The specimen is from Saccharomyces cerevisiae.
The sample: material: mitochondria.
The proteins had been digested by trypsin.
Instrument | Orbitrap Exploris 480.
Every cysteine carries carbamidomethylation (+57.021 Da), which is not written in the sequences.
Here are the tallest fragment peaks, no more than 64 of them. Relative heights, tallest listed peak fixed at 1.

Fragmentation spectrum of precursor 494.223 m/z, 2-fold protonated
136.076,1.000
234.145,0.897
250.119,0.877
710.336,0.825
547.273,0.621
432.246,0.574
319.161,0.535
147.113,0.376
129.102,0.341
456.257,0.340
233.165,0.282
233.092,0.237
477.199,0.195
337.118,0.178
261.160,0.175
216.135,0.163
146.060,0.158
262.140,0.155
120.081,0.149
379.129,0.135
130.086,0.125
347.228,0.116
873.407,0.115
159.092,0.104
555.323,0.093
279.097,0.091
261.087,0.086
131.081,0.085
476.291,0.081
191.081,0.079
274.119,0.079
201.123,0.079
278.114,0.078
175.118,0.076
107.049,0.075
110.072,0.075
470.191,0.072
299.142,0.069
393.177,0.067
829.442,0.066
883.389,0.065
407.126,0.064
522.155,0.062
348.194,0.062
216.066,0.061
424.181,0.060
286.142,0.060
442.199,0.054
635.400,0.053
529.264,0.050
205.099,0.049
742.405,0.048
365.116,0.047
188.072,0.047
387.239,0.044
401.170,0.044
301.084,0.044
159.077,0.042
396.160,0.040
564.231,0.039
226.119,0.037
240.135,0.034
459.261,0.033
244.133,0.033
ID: NYYDIGDK (confidence 0.99)
Modifications: none
Formula: C44H62N10O16
Monoisotopic mass: 986.4345 Da
Bond coverage: 7 of 7
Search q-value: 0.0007
From protein: Cytochrome B pre-mRNA-processing protein 6 (CBP6, P07253)
Organism: Saccharomyces cerevisiae
Order not shown by the fragments: none
Peak assignments: 129.102: y1-H2O | 130.086: y1-NH3 | 136.076: immonium Y | 147.113: y1 | 244.133: y2-H2O | 250.119: a2 | 261.087: b2-NH3 | 262.140: y2 | 278.114: b2 | 279.097: internal YD | 286.142: internal DIG | 319.161: y3 | 401.170: internal DIGD | 432.246: y4 | 529.264: y5-H2O | 547.273: y5 | 710.336: y6 | 873.407: y7